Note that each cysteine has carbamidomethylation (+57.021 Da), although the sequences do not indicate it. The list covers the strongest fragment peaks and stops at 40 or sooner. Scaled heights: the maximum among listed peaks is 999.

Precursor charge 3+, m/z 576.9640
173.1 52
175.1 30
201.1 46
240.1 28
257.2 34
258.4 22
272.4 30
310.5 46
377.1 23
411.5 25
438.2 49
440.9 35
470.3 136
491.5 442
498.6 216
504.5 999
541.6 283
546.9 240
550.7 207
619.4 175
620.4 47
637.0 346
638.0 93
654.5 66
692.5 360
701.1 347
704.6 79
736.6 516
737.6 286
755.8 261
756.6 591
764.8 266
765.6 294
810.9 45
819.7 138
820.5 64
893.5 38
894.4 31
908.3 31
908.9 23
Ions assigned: b9(2+) 491.5; y12(2+) 701.1; y11(2+) 637.0; y13(2+) 764.8; b10-18(2+) 546.9; y9(2+) 550.7; y5 619.4; a2 173.1; y5 13C 620.4; b2 201.1; y1 175.1
Proposed peptide: SLQQGDEHSKPPHLR (0.99)
Elemental formula: C73H117N25O24
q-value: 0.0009
From protein: Pre-mRNA cleavage complex 2 protein Pcf11 (Pcf11, G3X9Z4)
Organism: Mus musculus
Order not shown by the fragments: S1-L2, G5-D6, E7-S9, P11-L14

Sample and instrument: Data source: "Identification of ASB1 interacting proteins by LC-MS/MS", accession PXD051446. This one is from Mus musculus. Conditions of this sample: material: testis; treatment: anti-ASB1 immunoprecipitation; extract: immunoprecipitate, in-gel tryptic digest. Digestion enzyme: trypsin. Source instrument: LTQ Orbitrap Velos. Fragment masses are of low resolution, good to about 0.5 m/z.